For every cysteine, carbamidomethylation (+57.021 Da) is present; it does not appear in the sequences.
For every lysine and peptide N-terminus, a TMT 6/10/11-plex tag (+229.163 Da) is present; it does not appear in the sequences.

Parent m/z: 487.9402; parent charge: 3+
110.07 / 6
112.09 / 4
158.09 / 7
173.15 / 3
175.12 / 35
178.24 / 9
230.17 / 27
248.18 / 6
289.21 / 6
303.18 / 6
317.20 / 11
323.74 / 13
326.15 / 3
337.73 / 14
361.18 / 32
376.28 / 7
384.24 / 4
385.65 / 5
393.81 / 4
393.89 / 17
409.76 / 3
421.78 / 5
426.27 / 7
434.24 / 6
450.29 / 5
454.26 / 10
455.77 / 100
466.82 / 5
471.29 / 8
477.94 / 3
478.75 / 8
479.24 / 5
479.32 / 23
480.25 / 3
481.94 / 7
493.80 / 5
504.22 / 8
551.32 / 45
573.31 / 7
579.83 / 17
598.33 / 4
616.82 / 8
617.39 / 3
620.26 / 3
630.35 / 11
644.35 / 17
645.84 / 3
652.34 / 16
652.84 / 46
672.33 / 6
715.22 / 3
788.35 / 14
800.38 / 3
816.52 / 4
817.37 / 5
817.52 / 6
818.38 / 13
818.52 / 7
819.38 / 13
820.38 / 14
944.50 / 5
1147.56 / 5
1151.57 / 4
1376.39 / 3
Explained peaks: imm(R-NH3) (112.09), y1-NH3 (158.09), y1 (175.12), intact tag (230.17), a1 (289.21), b1 (317.20), b2^2 (337.73), y3 (361.18), b4^2 (421.78), b5^2 (450.29), prec-H2O^3 (481.94), b6^2 (493.80), b7^2 (551.32), y9^2 (573.31), b8^2 (579.83), y6 (620.26), b9^2 (644.35), y8 (788.35)
Possible identities: {"SKPAGSDGER": 0.99}
Mods: only the fixed ones
Precursor mass error: -0.1 ppm
Matched intensity: 36%
Bond coverage: 8 of 9
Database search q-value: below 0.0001
Organism: Felis catus
Observed mass: 1460.799 Da
Stretches of unproven order: P3-A4

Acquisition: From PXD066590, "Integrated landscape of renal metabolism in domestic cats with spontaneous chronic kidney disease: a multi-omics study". Source species: Felis catus. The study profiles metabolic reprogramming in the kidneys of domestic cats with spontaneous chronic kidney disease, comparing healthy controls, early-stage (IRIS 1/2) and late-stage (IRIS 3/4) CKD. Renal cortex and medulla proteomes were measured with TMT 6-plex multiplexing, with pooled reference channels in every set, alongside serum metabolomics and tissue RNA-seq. Experimental condition: material: kidney cortex. Proteolytic enzyme: trypsin. The mass spectrometer used for acquisition was Orbitrap Fusion Lumos.